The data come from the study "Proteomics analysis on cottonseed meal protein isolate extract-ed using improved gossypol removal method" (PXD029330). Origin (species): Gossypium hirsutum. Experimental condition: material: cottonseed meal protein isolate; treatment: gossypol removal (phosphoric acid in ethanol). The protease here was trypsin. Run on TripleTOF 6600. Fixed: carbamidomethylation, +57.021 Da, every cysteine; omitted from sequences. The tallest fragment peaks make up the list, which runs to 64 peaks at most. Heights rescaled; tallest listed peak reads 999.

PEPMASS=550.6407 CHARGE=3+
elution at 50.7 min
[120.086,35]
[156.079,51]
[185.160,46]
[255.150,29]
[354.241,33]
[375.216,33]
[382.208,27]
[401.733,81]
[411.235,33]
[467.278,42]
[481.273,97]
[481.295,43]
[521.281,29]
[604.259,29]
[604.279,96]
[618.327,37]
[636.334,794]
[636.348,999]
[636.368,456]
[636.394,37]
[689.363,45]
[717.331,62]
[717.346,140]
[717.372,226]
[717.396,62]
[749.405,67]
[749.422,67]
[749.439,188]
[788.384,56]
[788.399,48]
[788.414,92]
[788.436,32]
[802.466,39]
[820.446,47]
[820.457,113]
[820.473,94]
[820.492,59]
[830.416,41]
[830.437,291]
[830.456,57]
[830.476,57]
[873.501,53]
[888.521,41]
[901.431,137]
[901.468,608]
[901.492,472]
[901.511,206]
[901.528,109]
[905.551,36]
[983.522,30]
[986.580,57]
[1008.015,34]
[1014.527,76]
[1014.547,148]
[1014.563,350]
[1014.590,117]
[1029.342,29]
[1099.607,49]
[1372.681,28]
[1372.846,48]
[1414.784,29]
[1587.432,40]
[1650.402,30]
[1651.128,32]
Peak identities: 636.348 = y6 | 901.492 = b8 | 1014.563 = b9 | 717.372 = b6 | 604.279 = b5 | 820.473 = y8 | 749.422 = y7 | 830.456 = b7 | 986.580 = a9 | 873.501 = a8 | 156.079 = y1 | 467.278 = y9^2 | 375.216 = y7^2 | 411.235 = y4 | 255.150 = y2 | 382.208 = int. PQGV
Candidate peptides:
- FRQGDIIALPQGVVH: 0.99
Mods: none | Molecular formula: C75H120N22O20 | Calculated monoisotopic mass: 1648.9049 Da | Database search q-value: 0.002 | Measured neutral mass: 1648.900 Da | Stretches of unproven order: F1-D5, P10-Q11, G12-V13